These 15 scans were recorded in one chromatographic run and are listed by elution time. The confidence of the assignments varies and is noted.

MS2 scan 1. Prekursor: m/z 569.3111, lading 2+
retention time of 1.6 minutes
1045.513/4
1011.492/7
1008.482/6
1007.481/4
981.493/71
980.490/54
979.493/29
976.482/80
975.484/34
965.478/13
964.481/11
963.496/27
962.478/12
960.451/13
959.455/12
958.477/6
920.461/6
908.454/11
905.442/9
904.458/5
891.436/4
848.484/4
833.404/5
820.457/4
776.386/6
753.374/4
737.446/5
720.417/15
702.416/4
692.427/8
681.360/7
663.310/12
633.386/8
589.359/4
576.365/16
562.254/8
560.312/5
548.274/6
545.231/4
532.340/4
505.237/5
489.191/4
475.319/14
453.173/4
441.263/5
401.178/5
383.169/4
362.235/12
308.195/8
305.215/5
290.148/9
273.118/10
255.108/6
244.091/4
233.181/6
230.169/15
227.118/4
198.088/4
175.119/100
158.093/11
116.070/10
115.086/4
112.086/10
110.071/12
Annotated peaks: 175.119 (y1), 963.496 (b7), 576.365 (b3), 720.417 (b5), 475.319 (b2), 663.310 (y6), 362.235 (b1), 158.093 (y1-NH3), 112.086 (immonium R-NH3), 273.118 (y2-NH3), 290.148 (y2), 633.386 (b4), 562.254 (y5), 692.427 (a5), 776.386 (y7), 401.178 (y3-NH3), 305.215 (intact tag), 505.237 (y4), 560.312 (p-H2O++), 702.416 (b5-H2O), 848.484 (b6), 545.231 (y5-NH3)
Peptide matches:
#1 [+304.2071]-GLTGSQDR (confidence 99%)
Intensity explained: 36%
Bonds covered: 7 of 7
Order taken from the database: none

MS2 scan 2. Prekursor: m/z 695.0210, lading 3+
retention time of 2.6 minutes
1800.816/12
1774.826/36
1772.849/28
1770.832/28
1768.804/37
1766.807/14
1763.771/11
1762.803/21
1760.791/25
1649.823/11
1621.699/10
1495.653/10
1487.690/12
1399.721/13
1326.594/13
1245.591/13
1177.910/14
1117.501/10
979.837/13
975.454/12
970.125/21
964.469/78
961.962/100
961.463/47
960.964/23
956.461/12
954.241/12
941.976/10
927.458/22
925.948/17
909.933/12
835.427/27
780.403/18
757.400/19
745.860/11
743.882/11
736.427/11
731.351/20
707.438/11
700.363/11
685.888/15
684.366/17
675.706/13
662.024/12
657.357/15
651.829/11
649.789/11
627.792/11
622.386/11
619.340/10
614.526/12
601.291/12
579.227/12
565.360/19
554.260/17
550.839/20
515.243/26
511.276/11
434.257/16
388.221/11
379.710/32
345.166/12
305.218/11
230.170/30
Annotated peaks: 565.360 (y3), 434.257 (b1), 1399.721 (y12), 622.386 (y4), 1649.823 (y14), 743.882 (y13++), 700.363 (y12++), 736.427 (y5), 651.829 (y11++)
Peptide matches:
#1 [+304.2071]-EYSPAATTAENGGGK[+304.2071] plus a sodium ion in place of a proton (+21.982 Da), site not determined (confidence 40%)

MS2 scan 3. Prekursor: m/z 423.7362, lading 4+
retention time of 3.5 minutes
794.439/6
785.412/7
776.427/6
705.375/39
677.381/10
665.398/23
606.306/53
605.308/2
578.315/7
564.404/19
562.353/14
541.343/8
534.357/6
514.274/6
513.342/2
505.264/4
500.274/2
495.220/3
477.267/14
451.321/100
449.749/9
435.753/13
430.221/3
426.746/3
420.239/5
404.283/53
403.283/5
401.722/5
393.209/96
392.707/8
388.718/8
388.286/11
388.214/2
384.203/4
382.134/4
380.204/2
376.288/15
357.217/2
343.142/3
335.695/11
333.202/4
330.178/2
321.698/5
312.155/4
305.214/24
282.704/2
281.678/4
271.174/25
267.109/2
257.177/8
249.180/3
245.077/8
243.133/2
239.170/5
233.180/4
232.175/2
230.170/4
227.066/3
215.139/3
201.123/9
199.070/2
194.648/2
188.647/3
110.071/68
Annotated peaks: 451.321 (y1), 393.209 (b4++), 110.071 (immonium H), 404.283 (b1), 271.174 (b2++), 305.214 (intact tag), 665.398 (y3), 376.288 (a1), 335.695 (b3++), 449.749 (b5++), 541.343 (b2), 245.077 (internal-ED), 388.718 (y4-H2O++), 785.412 (b4), 534.357 (y2), 514.274 (b6++), 794.439 (y4), 776.427 (y4-H2O), 384.203 (b4-H2O++), 505.264 (b6-H2O++), 333.202 (y3++), 382.134 (internal-HED), 495.220 (internal-HEDI), 430.221 (y8+++), 215.139 (internal-IE-CO), 227.066 (internal-ED-H2O), 243.133 (internal-IE), 267.109 (internal-HE), 513.342 (a2)
Peptide matches:
#1 [+304.2071]-VHEDIEMT[-18.0106]K[+304.2071] (confidence 90%)
Intensity explained: 65%
Bonds covered: 8 of 8
Order taken from the database: none

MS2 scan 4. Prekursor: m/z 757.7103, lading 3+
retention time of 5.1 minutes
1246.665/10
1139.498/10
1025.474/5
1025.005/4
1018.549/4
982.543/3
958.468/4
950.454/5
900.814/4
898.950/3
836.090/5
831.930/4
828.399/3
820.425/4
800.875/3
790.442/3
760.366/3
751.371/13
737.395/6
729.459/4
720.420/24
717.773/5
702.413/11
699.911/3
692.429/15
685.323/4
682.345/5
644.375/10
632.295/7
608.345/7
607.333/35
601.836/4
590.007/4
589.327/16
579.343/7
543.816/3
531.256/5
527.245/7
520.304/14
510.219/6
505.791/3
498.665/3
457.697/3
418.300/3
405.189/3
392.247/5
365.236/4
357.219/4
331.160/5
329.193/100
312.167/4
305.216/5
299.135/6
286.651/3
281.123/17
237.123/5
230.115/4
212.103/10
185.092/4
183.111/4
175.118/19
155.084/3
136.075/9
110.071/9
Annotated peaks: 329.193 (y3), 607.333 (b3), 720.420 (b4), 175.118 (y1), 281.123 (internal-PNS-H2O), 589.327 (b3-H2O), 692.429 (a4), 520.304 (b2), 751.371 (p-H2O+++), 702.413 (b4-H2O), 1139.498 (y10), 212.103 (internal-PN), 1246.665 (b9), 136.075 (immonium Y), 527.245 (internal-PNSLD), 579.343 (a3), 632.295 (y6), 299.135 (internal-PNS), 305.216 (intact tag), 331.160 (internal-TQT), 392.247 (b1), 531.256 (y5), 312.167 (y3-NH3), 1018.549 (b7), 230.115 (internal-TQ), 760.366 (y7)
Peptide matches:
#1 [+304.2071]-SQSLPNSLDYTQTSDPGR via the M+1 peak (confidence 99%)
Intensity explained: 69%
Bonds covered: 12 of 17
Order taken from the database: P5-S7, Y10-T11, S14-D15, P16-G17

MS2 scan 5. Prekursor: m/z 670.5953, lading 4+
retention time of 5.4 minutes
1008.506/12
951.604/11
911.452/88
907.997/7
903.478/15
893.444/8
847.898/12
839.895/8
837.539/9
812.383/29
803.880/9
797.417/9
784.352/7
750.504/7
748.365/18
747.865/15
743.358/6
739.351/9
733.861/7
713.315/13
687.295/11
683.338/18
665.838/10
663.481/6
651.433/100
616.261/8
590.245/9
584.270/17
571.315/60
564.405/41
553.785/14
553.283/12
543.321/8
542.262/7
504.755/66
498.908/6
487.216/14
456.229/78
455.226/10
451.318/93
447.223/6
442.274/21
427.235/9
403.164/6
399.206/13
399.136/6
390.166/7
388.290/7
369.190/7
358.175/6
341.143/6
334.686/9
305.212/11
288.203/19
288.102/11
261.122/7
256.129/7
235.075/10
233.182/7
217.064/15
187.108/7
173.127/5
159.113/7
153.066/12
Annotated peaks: 651.433 (y3), 451.318 (y1), 911.452 (b5), 456.229 (b5++), 504.755 (b6++), 571.315 (b2), 564.405 (y2), 812.383 (b11++), 442.274 (b1), 683.338 (b9++), 748.365 (b10++ isotope), 584.270 (internal-PPPYE), 747.865 (b10++), 217.064 (internal-M[+15.9949]S-H2O), 487.216 (internal-PPYE), 553.785 (b7++ isotope), 713.315 (internal-PPPYEE), 399.206 (b4++), 847.898 (b12++), 553.283 (b7++), 1008.506 (b6), 305.212 (intact tag), 687.295 (internal-PPYEEA), 665.838 (p-H2O++++), 235.075 (internal-M[+15.9949]S), 455.226 (internal-PPPY), 334.686 (b3++), 803.880 (b11-NH3++), 590.245 (internal-PYEEA), 739.351 (b10-NH3++), 837.539 (y5), 797.417 (b4), 543.321 (a2), 616.261 (internal-PPYEE), 893.444 (b5-H2O), 390.166 (internal-PYE), 750.504 (y4), 261.122 (internal-PY), 159.113 (internal-SV-CO), 187.108 (internal-SV), 341.143 (internal-PEN), 358.175 (internal-PPY), 447.223 (b5-H2O++)
Peptide matches:
#1 [+304.2071]-HEPENPPPYEEAM[+15.9949]SVSLK[+304.2071] via the M+1 peak (confidence 99%)
Intensity explained: 84%
Bonds covered: 16 of 17
Order taken from the database: P8-Y9

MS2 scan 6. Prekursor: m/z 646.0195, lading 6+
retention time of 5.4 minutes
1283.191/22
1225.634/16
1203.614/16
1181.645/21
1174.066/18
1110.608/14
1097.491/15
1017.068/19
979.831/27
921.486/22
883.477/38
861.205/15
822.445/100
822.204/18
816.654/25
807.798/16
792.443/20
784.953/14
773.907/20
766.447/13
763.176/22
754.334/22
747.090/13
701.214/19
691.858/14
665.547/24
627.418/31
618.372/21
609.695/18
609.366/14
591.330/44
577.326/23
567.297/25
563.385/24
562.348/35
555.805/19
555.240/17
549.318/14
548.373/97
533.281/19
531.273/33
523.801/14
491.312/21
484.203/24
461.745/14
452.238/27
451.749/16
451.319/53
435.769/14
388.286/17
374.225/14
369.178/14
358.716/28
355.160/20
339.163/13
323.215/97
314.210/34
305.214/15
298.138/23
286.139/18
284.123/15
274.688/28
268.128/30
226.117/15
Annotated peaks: 323.215 (y3++), 548.373 (y2), 451.319 (y1), 591.330 (y9-H2O++), 562.348 (b3), 627.418 (y3-H2O), 268.128 (internal-PST-H2O), 274.688 (y2++), 484.203 (internal-PGEAE), 298.138 (internal-PAE), 921.486 (b6), 491.312 (b2), 1181.645 (y9-H2O), 355.160 (internal-PGEA), 792.443 (b5), 286.139 (internal-PST), 609.695 (y12+++ isotope), 555.240 (internal-PGEAEA), 305.214 (intact tag), 284.123 (internal-PGE), 369.178 (internal-APAE), 609.366 (y12+++)
Peptide matches:
#1 [+304.2071]-SVATEERAAPSTAPAEATPPK[+304.2071]PGEAEAPPK[+304.2071] via the M+1 peak (confidence 40%)

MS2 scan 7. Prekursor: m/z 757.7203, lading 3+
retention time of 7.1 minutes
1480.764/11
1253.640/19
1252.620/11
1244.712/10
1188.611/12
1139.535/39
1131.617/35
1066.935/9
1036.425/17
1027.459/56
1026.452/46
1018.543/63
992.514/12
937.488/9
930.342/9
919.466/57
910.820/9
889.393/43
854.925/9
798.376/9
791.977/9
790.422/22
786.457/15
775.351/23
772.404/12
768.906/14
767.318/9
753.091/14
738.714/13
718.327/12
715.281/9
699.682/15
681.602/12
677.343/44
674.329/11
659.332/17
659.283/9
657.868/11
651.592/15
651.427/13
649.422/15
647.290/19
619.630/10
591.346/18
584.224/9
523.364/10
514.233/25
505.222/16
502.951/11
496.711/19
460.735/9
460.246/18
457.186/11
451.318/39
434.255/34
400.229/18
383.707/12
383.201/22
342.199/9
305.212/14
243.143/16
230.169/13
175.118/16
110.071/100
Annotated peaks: 110.071 (immonium H), 1018.543 (b6), 919.466 (b5), 1027.459 (y10 isotope), 1026.452 (y10), 677.343 (b3), 889.393 (y9), 1139.535 (y11), 1131.617 (b7), 434.255 (b1), 775.351 (y8), 790.422 (b4), 383.201 (y4-NH3), 647.290 (y6), 400.229 (y4), 659.332 (b3-H2O), 175.118 (y1), 505.222 (y10-NH3++), 305.212 (intact tag), 718.327 (y7), 1252.620 (y12), 1244.712 (b8), 854.925 (y16++), 342.199 (internal-LEV)
Peptide matches:
#1 [+304.2071]-EQDLEVILHNGAC[+57.0215]SPGAR via the M+1 peak (confidence 99%)
Intensity explained: 58%
Bonds covered: 14 of 17
Order taken from the database: C13-S14, P15-A17

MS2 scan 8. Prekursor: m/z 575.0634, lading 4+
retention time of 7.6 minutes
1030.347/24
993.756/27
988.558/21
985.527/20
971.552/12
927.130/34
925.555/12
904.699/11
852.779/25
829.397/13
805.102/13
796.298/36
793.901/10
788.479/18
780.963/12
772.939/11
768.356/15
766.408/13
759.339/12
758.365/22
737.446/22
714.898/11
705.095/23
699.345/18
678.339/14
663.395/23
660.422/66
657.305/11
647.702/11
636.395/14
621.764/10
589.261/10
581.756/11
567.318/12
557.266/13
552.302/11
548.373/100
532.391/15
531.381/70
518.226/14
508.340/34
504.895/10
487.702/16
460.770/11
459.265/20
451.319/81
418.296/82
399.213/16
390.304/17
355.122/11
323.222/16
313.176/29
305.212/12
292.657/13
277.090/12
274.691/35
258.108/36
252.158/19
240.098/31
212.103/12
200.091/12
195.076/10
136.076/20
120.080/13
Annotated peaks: 548.373 (y2), 418.296 (b1), 451.319 (y1), 531.381 (b2), 660.422 (b3), 274.691 (y2++), 663.395 (y3), 988.558 (b6), 788.479 (b4), 390.304 (a1), 518.226 (internal-LM[+15.9949]EQ), 305.212 (intact tag)
Peptide matches:
#1 [+304.2071]-LLEQEALM[+15.9949]EQQDPK[+304.2071] via the M+1 peak (confidence 99%)
Intensity explained: 38%
Bonds covered: 8 of 13
Order taken from the database: E5-A6, L7-Q11

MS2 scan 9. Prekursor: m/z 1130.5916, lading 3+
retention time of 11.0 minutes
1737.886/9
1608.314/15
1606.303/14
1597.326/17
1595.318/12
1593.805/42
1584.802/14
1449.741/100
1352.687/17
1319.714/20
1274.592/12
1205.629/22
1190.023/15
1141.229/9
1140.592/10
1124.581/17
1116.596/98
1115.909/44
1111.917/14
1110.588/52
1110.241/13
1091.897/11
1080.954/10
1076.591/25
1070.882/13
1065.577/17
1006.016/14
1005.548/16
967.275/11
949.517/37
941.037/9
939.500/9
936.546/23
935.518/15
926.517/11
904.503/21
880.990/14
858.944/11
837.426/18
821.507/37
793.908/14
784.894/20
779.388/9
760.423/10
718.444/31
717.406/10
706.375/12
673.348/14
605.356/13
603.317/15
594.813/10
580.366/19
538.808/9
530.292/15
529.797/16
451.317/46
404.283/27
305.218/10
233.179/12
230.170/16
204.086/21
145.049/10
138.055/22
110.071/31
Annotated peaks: 1449.741 (y10), 451.317 (y1), 821.507 (y4), 718.444 (b4), 110.071 (immonium H), 404.283 (b1), 1076.591 (b8), 936.546 (y5), 1205.629 (b9), 904.503 (b6), 784.894 (y11-H2O++), 580.366 (y2), 837.426 (y12++), 1065.577 (y6), 1352.687 (y9), 1124.581 (p-H2O+++), 1005.548 (b7), 603.317 (y8-H2O++), 793.908 (y11++), 1006.016 (y15-H2O++), 605.356 (b3)
Peptide matches:
#1 [+304.2071]-VNSLGETAERLIQ[+0.9840]SHPESAEDLQEK[+304.2071] (confidence 80%)
#2 [+304.2071]-VNSLGETAERLIQSHPESAEDLQEK[+304.2071] via the M+1 peak (confidence 5%)

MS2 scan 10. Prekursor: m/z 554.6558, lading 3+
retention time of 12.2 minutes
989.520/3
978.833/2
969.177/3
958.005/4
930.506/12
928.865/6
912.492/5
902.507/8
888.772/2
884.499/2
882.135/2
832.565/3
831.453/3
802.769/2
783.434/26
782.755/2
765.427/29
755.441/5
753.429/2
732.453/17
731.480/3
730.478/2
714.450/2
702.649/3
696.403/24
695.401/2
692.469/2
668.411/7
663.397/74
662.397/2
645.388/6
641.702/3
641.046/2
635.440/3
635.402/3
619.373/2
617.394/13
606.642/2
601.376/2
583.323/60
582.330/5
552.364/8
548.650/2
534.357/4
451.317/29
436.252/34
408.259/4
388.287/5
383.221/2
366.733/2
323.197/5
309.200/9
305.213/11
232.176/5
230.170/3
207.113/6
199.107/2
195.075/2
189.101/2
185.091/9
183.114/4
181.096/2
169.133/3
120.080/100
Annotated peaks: 120.080 (immonium F), 583.323 (b2), 436.252 (b1), 451.317 (y1), 765.427 (b4-H2O), 783.434 (b4), 696.403 (b3), 732.453 (y4), 617.394 (y3-H2O), 930.506 (b5), 305.213 (intact tag), 309.200 (y3-H2O++), 185.091 (internal-T[-18.0106]T), 552.364 (y2), 902.507 (a5), 668.411 (a3), 912.492 (b5-H2O), 755.441 (a4), 534.357 (y2-H2O), 408.259 (a1), 635.402 (y3), 366.733 (y4++), 548.650 (p-H2O+++), 181.096 (internal-PT[-18.0106]), 714.450 (y4-H2O)
Peptide matches:
#1 [+304.2071]-MFLSFPT[-18.0106]TK[+304.2071] (confidence 75%)
#2 [+304.2071]-MFLSFPTT[-18.0106]K[+304.2071] (confidence 10%)

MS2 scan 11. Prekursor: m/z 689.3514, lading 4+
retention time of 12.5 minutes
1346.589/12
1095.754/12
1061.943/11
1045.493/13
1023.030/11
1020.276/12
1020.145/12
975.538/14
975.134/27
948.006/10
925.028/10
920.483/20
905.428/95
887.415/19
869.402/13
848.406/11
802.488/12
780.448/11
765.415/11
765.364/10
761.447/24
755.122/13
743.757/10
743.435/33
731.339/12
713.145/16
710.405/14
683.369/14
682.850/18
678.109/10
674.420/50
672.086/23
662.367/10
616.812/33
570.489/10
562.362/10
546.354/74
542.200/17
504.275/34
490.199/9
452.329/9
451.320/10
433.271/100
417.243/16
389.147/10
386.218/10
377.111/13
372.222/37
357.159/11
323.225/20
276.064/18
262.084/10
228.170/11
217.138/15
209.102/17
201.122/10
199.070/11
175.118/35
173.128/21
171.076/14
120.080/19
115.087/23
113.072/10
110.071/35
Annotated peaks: 433.271 (b1), 905.428 (y8), 546.354 (b2), 175.118 (y1), 504.275 (y4), 743.435 (b4-H2O), 761.447 (b4), 887.415 (y8-H2O), 417.243 (y3), 377.111 (internal-TC[+57.0215]D), 848.406 (y7), 389.147 (internal-C[+57.0215]DL)
Peptide matches:
#1 [+304.2071]-QLQSLTC[+57.0215]DLESLRGTNESLER via the M+1 peak (confidence 75%)
#2 [+304.2071]-QLQSLTC[+57.0215]DLESLRGTN[+0.9840]ESLER (confidence 10%)

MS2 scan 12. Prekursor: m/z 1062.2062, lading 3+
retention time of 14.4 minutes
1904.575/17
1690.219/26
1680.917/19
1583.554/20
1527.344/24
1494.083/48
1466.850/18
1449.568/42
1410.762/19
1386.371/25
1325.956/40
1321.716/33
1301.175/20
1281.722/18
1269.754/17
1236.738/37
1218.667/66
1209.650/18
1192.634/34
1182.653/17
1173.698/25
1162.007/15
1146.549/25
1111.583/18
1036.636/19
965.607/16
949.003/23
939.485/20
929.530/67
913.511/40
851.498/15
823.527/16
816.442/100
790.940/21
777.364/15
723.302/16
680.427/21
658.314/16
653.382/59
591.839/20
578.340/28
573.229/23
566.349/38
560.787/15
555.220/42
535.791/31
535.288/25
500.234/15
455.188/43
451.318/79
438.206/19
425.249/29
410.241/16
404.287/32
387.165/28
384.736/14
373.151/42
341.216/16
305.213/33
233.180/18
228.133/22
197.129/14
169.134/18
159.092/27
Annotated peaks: 816.442 (y4), 451.318 (y1), 929.530 (y5), 653.382 (y3), 455.188 (internal-PQND), 373.151 (internal-WAD), 555.220 (b5-H2O), 566.349 (y2), 1192.634 (y19++), 305.213 (intact tag), 387.165 (b3), 159.092 (immonium W), 573.229 (b5), 1269.754 (y8), 410.241 (internal-NPVV), 341.216 (internal-VQI)
Peptide matches:
#1 AEWADIDPVPQNDGPNPVVQIIYSDK[+304.2071] (confidence 90%)
Intensity explained: 37%
Bonds covered: 9 of 25
Order taken from the database: A1-W3, A4-D5, I6-D7, P8-V18, V19-I21

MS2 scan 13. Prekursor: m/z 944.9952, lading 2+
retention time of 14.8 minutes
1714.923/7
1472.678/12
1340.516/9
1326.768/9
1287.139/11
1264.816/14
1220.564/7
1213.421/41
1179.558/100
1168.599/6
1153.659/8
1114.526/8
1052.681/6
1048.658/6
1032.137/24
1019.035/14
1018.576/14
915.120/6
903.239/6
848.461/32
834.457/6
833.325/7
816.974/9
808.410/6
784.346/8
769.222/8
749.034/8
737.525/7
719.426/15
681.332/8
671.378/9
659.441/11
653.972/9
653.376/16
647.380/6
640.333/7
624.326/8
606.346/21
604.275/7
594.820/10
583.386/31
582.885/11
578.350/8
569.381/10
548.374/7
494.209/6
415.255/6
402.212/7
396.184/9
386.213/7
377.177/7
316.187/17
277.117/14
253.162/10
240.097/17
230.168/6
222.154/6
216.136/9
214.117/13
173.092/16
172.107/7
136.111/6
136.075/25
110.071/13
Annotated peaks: 848.461 (b5), 136.075 (immonium Y), 606.346 (b3), 719.426 (b4), 1018.576 (b7), 277.117 (y2-NH3), 578.350 (a3)
Peptide matches:
#1 [+304.2071]-ETAIELGYLTAEQF (confidence 60%)

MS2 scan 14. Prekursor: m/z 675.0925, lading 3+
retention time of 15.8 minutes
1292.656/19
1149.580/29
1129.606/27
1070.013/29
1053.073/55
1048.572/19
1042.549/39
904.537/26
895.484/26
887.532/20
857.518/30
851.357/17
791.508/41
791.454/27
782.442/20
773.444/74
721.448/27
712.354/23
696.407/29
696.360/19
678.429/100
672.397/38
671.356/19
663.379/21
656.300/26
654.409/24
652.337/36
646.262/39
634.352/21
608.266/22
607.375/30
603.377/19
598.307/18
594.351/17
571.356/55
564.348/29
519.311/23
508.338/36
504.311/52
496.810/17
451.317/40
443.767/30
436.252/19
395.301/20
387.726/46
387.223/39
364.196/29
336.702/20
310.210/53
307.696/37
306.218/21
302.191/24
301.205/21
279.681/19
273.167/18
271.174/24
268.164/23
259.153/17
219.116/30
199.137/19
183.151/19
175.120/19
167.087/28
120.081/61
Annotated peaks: 678.429 (y6), 773.444 (b5-H2O), 310.210 (internal-PVL), 504.311 (b2), 791.508 (y7), 672.397 (b4-H2O), 564.348 (y5-NH3), 791.454 (b5), 904.537 (b6), 271.174 (y2-NH3), 175.120 (y1), 603.377 (b3)
Peptide matches:
#1 [+304.2071]-AQVSTLLTLLPPPVLR via the M+1 peak (confidence 90%)
Intensity explained: 26%
Bonds covered: 7 of 15
Order taken from the database: A1-Q2, S4-T5, L7-L9, P11-L15

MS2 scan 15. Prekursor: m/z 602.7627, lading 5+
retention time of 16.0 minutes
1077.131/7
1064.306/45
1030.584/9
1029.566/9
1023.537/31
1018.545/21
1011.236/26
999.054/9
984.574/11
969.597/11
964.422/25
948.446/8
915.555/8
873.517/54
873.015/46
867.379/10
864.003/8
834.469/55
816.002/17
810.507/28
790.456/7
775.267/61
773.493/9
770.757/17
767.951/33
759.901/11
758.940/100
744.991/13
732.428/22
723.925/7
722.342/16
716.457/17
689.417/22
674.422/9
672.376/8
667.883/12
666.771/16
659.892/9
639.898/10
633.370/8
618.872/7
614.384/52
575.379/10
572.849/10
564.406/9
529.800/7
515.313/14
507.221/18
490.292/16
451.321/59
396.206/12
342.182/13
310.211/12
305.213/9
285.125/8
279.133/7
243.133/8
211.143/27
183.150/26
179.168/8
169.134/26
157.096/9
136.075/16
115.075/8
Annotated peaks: 758.940 (b12-H2O++), 451.321 (y1), 873.517 (y13++), 614.384 (y2), 873.015 (b14++), 767.951 (b12++), 810.507 (y4), 689.417 (y9++), 732.428 (b11++), 716.457 (b4), 136.075 (immonium Y), 490.292 (b2), 342.182 (internal-PIM), 310.211 (internal-LPV), 575.379 (a3), 305.213 (intact tag), 864.003 (b14-H2O++), 723.925 (b11-NH3++)
Peptide matches:
#1 [+304.2071]-ANLLEIAPHLSAPLPIMLPVYK[+304.2071] via the M+1 peak (confidence 90%)
Intensity explained: 42%
Bonds covered: 10 of 21
Order taken from the database: A1-N2, E5-H9, L10-S11, P15-L18, P19-V20

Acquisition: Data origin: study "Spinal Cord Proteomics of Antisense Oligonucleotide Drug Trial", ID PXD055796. This sample is of Homo sapiens origin. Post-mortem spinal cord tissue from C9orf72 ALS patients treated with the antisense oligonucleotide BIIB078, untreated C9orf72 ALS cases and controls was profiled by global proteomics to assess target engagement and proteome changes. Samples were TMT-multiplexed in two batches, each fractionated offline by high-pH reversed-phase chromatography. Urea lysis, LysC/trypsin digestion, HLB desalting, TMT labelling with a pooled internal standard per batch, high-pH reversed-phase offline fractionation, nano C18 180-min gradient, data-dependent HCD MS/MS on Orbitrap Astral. Conditions of this sample: run type: fraction series; material: spinal cord tissue; extract: high-pH reversed-phase peptide fraction; fraction: 60. The digest was prepared with trypsin. The measurements used Orbitrap Astral as the mass spectrometer and HCD for fragmentation.